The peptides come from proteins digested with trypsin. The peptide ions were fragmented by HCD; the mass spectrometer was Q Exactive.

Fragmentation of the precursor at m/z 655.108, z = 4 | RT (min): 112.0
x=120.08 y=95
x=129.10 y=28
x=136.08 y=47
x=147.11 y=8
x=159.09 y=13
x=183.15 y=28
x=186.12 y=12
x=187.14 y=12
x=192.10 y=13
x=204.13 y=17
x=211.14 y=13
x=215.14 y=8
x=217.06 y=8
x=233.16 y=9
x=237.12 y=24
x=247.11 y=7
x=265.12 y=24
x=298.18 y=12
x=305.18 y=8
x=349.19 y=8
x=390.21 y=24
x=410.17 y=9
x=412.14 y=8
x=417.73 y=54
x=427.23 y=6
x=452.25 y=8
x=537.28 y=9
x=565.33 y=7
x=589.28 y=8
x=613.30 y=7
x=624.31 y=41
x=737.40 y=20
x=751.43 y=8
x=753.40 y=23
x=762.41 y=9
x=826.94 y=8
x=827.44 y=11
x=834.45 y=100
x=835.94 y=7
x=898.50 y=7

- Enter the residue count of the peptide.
  23 amino acid residues.

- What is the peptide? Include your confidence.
  1. YTYGKPVKGDVTLTFLPLSFWGK (confidence 99%)

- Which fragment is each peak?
  834.45 y7 | 120.08 F immonium | 417.73 y7^2+ | 136.08 Y immonium | 624.31 y5 | 129.10 y1-H2O | 183.15 internal LP-CO | 390.21 y3 | 237.12 a2 | 265.12 b2 | 753.40 b14-H2O^2+ | 737.40 y6 | 204.13 y2 | 211.14 internal LP | 159.09 W immonium | 187.14 internal TL-CO | 298.18 internal PLS | 186.12 y2-H2O | 827.44 b15-H2O^2+ isotope | 537.28 y4 | 762.41 b14^2+ | 410.17 b3-H2O | 215.14 internal TL | 349.19 internal YGK | 147.11 y1 | 826.94 b15-H2O^2+ | 835.94 b15^2+ | 247.11 b2-H2O | 613.30 b5

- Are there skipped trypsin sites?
  Cleavage did not occur after K8; the total is 1.

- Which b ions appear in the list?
  b2, b5, b14 and b15.